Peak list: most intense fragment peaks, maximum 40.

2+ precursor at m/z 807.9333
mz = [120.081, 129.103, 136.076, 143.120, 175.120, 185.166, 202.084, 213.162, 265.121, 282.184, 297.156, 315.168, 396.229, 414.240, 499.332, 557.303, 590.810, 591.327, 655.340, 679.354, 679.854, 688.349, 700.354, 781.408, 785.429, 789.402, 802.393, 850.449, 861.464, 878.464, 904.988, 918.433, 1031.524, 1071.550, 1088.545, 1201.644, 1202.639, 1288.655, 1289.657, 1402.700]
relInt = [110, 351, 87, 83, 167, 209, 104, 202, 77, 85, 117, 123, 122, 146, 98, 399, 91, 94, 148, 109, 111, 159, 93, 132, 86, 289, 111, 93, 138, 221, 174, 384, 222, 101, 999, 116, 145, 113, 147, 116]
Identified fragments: y1 +R (175.120) | y5 (557.303) | y6 +M (688.349) | y7 +T (789.402) | y8 +E (918.433) | y9 +L (1031.524) | y10 +G (1088.545) | y11 +L (1201.644) | y12 +S (1288.655) | y13 +N (1402.700) | b2 +VL (213.162) | b4 +NS (414.240) | b4-18 (396.229) | a2 (185.166) | int NS (202.084) | int LNS-18 (297.156) | int LNS (315.168) | y11 isotope (1202.639) | y12 isotope (1289.657)
Suggested sequence: VLNSLGLETMPGVER (99%)
Modified residues: none
Molecular formula: C69H119N19O23S
Monoisotopic mass: 1613.8447 Da
Mass error: +4.6 ppm
Matched intensity: 62%
Bond coverage: 10 of 14
From protein: 3-deoxy-D-arabinoheptulosonate-7-phosphate synthase (SAMN02745219_00384, A0A1M6BBX5)
Residues whose order the peaks leave open: V1-L2, P11-E14

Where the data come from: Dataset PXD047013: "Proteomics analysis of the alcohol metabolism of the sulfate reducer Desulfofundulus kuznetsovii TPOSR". Taxonomy: Desulfofundulus sp. TPOSR. Recorded for this sample: strain: TPOSR (DSM 110707); genome: GCF_011393055.1; material: cells; treatment: lactate (20 mM) as electron donor; time: mid-exponential phase. Peptides were generated by digestion with trypsin. Spectra were recorded on Orbitrap Exploris 480 using HCD fragmentation.